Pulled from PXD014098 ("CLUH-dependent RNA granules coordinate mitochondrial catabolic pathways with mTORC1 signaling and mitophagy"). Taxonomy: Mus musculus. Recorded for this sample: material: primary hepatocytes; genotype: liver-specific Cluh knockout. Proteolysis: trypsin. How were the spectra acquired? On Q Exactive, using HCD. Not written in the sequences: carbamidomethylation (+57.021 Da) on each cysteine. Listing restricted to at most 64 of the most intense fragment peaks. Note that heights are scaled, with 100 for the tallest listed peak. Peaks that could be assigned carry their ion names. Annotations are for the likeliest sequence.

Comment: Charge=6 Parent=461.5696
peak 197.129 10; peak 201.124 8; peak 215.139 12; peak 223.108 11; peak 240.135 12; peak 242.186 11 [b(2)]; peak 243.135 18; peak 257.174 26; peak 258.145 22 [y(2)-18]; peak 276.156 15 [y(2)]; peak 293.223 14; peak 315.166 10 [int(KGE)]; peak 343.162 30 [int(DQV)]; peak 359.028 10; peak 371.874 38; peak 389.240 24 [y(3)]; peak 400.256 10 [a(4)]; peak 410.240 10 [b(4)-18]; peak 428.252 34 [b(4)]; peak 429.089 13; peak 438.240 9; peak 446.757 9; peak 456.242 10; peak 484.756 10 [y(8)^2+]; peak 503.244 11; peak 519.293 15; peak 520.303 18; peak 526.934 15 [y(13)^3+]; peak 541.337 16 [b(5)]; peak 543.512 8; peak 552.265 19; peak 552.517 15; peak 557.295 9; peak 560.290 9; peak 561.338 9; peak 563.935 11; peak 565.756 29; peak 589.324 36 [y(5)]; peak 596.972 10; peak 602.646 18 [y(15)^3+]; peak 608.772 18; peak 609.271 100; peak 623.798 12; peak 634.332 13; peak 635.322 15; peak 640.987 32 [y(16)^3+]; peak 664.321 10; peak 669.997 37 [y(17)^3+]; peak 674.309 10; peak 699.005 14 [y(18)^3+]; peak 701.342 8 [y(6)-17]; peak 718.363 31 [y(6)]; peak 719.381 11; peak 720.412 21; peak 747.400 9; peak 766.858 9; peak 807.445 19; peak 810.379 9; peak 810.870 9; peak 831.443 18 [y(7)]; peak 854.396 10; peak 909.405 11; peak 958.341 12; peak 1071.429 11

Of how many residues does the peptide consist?
Its length is 24 residues.

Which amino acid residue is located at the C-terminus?
Lysine, i.e. K.

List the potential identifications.
LKGELESSDQVREHTSHLEAELEK (prob. 99%)

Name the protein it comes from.
Ribosome-binding protein 1 (Rrbp1, Q99PL5), residues 1383 to 1406.